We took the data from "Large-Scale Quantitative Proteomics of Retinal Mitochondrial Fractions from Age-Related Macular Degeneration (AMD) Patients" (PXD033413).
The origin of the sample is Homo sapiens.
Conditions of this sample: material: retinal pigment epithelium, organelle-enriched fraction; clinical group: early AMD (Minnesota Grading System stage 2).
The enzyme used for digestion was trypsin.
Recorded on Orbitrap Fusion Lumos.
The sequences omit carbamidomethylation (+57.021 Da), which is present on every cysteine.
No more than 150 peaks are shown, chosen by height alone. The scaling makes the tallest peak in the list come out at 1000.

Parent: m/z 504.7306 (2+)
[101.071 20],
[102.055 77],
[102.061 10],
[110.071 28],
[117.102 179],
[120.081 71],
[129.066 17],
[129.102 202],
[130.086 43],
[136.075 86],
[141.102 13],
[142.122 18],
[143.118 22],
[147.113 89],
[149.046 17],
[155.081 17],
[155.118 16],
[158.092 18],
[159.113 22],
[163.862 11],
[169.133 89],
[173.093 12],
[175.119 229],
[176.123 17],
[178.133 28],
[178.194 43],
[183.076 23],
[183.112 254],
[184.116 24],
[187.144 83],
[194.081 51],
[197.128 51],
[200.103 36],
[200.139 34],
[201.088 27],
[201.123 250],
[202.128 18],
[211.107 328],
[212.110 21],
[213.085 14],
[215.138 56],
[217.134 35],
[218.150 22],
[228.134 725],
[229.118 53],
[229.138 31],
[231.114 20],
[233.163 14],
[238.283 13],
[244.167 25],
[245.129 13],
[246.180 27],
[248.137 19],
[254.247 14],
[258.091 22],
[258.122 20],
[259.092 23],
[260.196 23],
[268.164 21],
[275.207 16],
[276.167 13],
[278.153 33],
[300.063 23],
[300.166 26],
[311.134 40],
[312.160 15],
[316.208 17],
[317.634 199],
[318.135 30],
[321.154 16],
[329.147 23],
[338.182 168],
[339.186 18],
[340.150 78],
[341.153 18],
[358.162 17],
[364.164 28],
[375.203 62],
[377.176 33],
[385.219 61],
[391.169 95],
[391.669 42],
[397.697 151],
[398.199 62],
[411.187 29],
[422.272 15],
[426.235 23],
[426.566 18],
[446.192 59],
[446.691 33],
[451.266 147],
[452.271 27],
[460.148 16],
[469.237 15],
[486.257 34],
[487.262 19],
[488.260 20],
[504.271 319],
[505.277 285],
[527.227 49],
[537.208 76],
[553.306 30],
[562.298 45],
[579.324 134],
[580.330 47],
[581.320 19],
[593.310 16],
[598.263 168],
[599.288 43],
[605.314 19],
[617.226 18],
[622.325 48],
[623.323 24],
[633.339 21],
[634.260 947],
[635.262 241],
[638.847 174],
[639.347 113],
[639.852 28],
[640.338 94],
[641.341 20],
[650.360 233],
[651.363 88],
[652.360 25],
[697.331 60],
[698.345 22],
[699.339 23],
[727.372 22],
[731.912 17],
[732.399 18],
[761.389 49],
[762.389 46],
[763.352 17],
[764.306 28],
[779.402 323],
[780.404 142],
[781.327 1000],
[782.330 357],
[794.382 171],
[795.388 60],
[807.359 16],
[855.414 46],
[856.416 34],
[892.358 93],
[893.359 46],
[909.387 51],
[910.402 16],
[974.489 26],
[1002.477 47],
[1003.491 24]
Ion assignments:
175.119 y1 +R
377.176 y3 +SD
537.208 y4 +C
634.260 y5 +P
317.634 y5(2+)
781.327 y6 +F
391.169 y6(2+)
909.387 y7 +Q
228.134 b2 +VQ
375.203 b3 +F
158.092 y1-NH3
764.306 y6-NH3
892.358 y7-NH3
446.192 y7-H2O(2+)
211.107 b2-NH3
200.139 a2
217.134 int(FP-CO)
245.129 int(FP)
258.091 int(PC)
460.148 int(PCSD)
101.071 Q immonium
120.081 F immonium
176.123 y1 M+1
212.110 b2-NH3 M+1
229.138 b2 M+1
318.135 y5(2+) M+1
391.669 y6(2+) M+1
446.691 y7-H2O(2+) M+1
635.262 y5 M+1
782.330 y6 M+1
893.359 y7-NH3 M+1
Leading candidate: VQFPCSDR (99%)
Formula: C42H65N13O14S
Theoretical neutral mass: 1007.4495 Da
Explained intensity: 43%
Backbone bonds with an ion: 6 of 7
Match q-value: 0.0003
Neutral mass: 1007.447 Da